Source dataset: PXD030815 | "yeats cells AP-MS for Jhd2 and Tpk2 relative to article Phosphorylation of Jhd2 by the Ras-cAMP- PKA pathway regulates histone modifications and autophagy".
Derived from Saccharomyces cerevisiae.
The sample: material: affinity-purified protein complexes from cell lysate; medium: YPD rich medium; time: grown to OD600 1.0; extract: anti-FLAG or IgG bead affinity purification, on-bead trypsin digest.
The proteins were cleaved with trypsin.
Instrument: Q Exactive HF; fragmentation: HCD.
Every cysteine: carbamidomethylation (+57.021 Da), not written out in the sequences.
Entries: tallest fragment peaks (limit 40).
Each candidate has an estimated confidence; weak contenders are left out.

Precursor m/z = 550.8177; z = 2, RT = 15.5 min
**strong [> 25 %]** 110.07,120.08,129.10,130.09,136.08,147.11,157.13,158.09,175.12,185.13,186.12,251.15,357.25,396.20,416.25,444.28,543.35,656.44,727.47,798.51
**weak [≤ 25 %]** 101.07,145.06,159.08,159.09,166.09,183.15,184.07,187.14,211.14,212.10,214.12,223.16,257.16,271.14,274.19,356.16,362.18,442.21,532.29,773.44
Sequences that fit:
  GSGTAAIVSPIK	secure
Mods: none | Molecular formula: C48H85N13O16 | Intensity explained: 37% | Bond coverage: 8 of 11 | Protein match: Branched-chain-amino-acid aminotransferase, cytosolic (BAT2, P47176) | Taxon: Saccharomyces cerevisiae | Neutral mass: 1099.621 Da | Specificity: one end was not made by the enzyme | Residues whose order the peaks leave open: G1-S2, G3-T4, P10-I11
Peak labels:
- 129.10: y1-18
- 130.09: y1-17
- 145.06: b2
- 147.11: y1
- 184.07: b3-18
- 356.16: b5-18
- 357.25: y3
- 444.28: y4
- 543.35: y5
- 656.44: y6
- 727.47: y7
- 798.51: y8